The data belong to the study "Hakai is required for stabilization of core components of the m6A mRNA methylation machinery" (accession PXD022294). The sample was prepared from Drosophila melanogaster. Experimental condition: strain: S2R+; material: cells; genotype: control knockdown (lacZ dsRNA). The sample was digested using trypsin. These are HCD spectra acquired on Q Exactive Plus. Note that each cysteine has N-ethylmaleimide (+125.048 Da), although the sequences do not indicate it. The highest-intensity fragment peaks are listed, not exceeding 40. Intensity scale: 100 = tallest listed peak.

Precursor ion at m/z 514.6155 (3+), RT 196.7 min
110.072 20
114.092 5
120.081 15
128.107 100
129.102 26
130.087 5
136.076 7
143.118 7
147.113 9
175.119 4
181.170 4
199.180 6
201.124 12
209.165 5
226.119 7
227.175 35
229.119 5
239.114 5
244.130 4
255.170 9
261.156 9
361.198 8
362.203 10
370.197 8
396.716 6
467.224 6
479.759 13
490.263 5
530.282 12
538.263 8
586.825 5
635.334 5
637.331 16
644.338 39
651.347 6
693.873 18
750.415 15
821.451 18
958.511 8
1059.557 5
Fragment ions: 147.113 [y1], 261.156 [y2], 362.203 [y3], 490.263 [y4], 637.331 [y5], 750.415 [y6], 821.451 [y7], 958.511 [y8], 479.759 [y8^2], 1059.557 [y9], 530.282 [y9^2], 586.825 [y10^2], 644.338 [y11^2], 693.873 [y12^2], 255.170 [b2], 370.197 [b3], 361.198 [b6^2], 396.716 [b7^2], 129.102 [y1-H2O], 130.087 [y1-NH3], 244.130 [y2-NH3], 635.334 [y11-H2O^2], 128.107 [a1], 227.175 [a2], 201.124 [internal DI-CO], 229.119 [internal DI], 239.114 [internal TH], 467.224 [internal DITH], 110.072 [imm H], 120.081 [imm F]
Rank 1: (ac)-IVDITHALFQTNK
Confidence: moderate, 75%